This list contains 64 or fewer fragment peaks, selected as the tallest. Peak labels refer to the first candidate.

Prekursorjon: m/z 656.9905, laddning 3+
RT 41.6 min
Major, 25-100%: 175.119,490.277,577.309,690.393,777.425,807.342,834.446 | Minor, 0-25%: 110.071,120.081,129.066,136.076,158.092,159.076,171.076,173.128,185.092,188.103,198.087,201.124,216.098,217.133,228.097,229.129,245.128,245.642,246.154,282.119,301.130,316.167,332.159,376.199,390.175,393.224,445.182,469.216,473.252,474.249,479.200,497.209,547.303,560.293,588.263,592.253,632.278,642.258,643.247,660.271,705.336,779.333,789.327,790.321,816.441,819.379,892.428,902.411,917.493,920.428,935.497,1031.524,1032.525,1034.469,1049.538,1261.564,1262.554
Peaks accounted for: {"577.309": "y5", "490.277": "y4", "834.446": "y8", "777.425": "y7", "690.393": "y6", "807.342": "b7", "175.119": "y1", "660.271": "b6", "920.428": "b8", "473.252": "y4-17", "245.642": "y4^2+", "216.098": "b2", "935.497": "y9", "120.081": "imm(F)", "497.209": "b5", "393.224": "y3", "1034.469": "b9", "632.278": "a6", "110.071": "imm(H)", "136.076": "imm(Y)", "173.128": "internal SL-28", "217.133": "internal PF-28", "479.200": "b5-18", "790.321": "b7-17", "245.128": "internal PF", "198.087": "b2-18", "643.247": "b6-17", "816.441": "y8-18", "201.124": "internal SL", "282.119": "internal GSH", "301.130": "internal HY", "316.167": "internal PFA", "445.182": "internal GSHY", "469.216": "a5", "246.154": "y2", "642.258": "b6-18", "892.428": "a8", "1049.538": "y10", "902.411": "b8-18", "789.327": "b7-18", "1032.525": "y10-18 iso1", "376.199": "y3-17", "188.103": "a2", "332.159": "internal SPF", "1262.554": "b12-17", "158.092": "y1-17", "229.129": "y2-17", "1031.524": "y10-18", "588.263": "b11-17^2+", "1261.564": "b12-18", "159.076": "internal TG", "185.092": "internal SP"}
Best hit: TNGSHYFLNTGSLSPFAR
Probability correct: 0.99
Modifications: none
Calculated mass: 1967.9490 Da
Share of listed intensity explained: 92%

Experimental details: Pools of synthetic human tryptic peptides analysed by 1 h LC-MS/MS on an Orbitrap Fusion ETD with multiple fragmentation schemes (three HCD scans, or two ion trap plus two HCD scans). Sample details: run type: standard. The data were collected using HCD fragmentation. No biological sample was used; the peptides were synthesised.